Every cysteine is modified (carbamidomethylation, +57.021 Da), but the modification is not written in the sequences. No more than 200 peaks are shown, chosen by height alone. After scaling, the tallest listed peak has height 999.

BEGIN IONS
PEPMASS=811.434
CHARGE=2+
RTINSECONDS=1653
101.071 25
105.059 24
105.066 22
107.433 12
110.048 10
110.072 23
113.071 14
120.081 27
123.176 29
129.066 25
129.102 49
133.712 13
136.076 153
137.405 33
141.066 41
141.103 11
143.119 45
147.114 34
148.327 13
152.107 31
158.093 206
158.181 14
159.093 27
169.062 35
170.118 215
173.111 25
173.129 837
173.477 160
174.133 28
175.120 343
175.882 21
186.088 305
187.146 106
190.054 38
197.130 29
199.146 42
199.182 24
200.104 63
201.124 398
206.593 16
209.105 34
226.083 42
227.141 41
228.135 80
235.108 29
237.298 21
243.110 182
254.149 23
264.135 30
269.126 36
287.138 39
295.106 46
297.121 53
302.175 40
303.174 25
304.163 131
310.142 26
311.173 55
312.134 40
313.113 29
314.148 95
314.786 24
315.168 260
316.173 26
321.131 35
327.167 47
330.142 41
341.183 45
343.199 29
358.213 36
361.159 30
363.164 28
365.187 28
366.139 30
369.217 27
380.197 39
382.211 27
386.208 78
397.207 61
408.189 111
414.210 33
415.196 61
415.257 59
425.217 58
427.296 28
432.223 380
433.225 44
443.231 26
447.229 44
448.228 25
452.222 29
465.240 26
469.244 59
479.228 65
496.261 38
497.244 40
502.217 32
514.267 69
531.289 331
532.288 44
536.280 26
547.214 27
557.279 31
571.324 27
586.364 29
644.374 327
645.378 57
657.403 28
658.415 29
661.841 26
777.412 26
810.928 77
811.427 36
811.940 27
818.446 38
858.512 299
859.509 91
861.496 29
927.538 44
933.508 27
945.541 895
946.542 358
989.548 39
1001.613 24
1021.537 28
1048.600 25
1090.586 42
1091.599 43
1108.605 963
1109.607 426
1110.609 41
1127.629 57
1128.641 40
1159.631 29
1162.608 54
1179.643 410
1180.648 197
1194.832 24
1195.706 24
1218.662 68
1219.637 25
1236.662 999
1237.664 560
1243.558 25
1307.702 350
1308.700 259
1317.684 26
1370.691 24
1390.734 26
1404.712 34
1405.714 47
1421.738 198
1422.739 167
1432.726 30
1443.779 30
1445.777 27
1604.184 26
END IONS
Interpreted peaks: {"175.120": "y1 +R", "304.163": "y2 +E", "432.223": "y3 +Q", "531.289": "y4 +V", "644.374": "y5 +L", "858.512": "y6 +K[+86.0368]", "945.541": "y7 +S", "1108.605": "y8 +Y", "1179.643": "y9 +A", "1236.662": "y10 +G", "1307.702": "y11 +A", "1421.738": "y12 +N", "201.124": "b2 +SL", "315.168": "b3 +N", "386.208": "b4 +A", "443.231": "b5 +G", "514.267": "b6 +A", "158.093": "y1-NH3", "287.138": "y2-NH3", "414.210": "y3-H2O", "415.196": "y3-NH3", "927.538": "y7-H2O", "1090.586": "y8-H2O", "1162.608": "y9-NH3", "1218.662": "y10-H2O", "1219.637": "y10-NH3", "1404.712": "y12-NH3", "425.217": "b5-H2O", "173.129": "a2", "129.066": "int AG", "186.088": "int NA", "200.104": "int AGA", "228.135": "int LN", "235.108": "int AY", "243.110": "int NAG", "302.175": "int SK[+86.0368]", "314.148": "int NAGA", "415.257": "int SK[+86.0368]L", "427.296": "int K[+86.0368]LV", "447.229": "int YSK[+86.0368]-H2O", "465.240": "int YSK[+86.0368]", "101.071": "imm. Q", "136.076": "imm. Y", "174.133": "a2+i", "316.173": "b3+i", "433.225": "y3+i", "532.288": "y4+i", "645.378": "y5+i", "859.509": "y6+i", "946.542": "y7+i", "1109.607": "y8+i", "1110.609": "y8+2i", "1180.648": "y9+i", "1237.664": "y10+i", "1308.700": "y11+i", "1405.714": "y12-NH3+i", "1422.739": "y12+i"}
Possible identities:
1) SLNAGAYSK[+86.0368]LVQER [probable]
Modifications: hydroxyisobutyrylation on K9 | Monoisotopic mass: 1620.8471 Da | Backbone bonds with an ion: 12 of 13 | From protein: Palmitoyl-protein thioesterase 1 (Ppt1, O88531) | Position in protein: 166-179 | Residues whose order the peaks leave open: S1-L2

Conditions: Sample: Mus musculus. The study examines how lactate accumulating during the ischemia stage of ischemic stroke affects brain injury through protein lysine lactylation. Label-free proteome and lactylproteome profiling compared mouse ischemic cortex from sham mice, mice after 6 h ischemia, and mice after 1.5 h ischemia plus 24 h reperfusion, with three replicates per group. The digest was prepared with trypsin. The instrument was Q Exactive Plus, and the fragmentation method was HCD.